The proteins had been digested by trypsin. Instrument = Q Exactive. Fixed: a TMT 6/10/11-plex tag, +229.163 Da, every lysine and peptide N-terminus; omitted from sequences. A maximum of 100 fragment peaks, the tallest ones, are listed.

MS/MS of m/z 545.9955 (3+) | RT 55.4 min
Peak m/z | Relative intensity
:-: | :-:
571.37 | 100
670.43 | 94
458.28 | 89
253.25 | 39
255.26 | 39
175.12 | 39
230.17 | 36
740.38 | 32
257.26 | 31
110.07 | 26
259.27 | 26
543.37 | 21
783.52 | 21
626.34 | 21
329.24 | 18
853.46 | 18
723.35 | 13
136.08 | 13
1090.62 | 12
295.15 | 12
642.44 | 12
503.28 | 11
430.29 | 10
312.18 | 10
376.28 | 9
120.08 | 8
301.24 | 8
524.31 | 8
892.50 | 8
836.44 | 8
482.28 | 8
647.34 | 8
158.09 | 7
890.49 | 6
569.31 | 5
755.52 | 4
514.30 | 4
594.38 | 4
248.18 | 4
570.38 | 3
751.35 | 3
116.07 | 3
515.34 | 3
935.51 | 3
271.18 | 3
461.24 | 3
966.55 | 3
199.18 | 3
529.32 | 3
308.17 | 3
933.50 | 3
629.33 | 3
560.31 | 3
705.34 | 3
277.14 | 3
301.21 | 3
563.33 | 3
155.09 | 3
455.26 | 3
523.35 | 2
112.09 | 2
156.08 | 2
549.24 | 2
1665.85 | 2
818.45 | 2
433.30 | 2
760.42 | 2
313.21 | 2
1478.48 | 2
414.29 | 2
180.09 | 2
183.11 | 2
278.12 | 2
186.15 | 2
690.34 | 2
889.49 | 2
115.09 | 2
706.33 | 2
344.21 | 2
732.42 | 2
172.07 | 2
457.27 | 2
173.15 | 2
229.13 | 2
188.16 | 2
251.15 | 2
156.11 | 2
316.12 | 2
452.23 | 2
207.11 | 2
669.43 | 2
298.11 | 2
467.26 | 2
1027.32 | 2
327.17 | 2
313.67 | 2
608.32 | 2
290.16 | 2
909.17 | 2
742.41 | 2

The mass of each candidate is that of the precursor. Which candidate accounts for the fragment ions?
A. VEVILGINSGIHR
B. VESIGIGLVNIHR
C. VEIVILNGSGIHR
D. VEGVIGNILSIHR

Which one? C, VEIVILNGSGIHR. Matched fragment ions of the b and y series: 10 for A, 4 for B, 14 for C and 5 for D.

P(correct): 0.99
Peak identities:
immonium H	110.07
immonium R-17	112.09
y1-17	158.09
NG internal	172.07
y1	175.12
whole tag	230.17
IH internal	251.15
y2-17	295.15
a1	301.24
GIH internal	308.17
y2	312.18
y6^2	313.67
NGSG internal	316.12
b1	329.24
a2	430.29
b2	458.28
y4	482.28
a3	543.37
y5	569.31
b3	571.37
y6	626.34
a4	642.44
b4	670.43
y7-17	723.35
y7	740.38
a5	755.52
b5	783.52
y8-17	836.44
y8	853.46
y9	966.55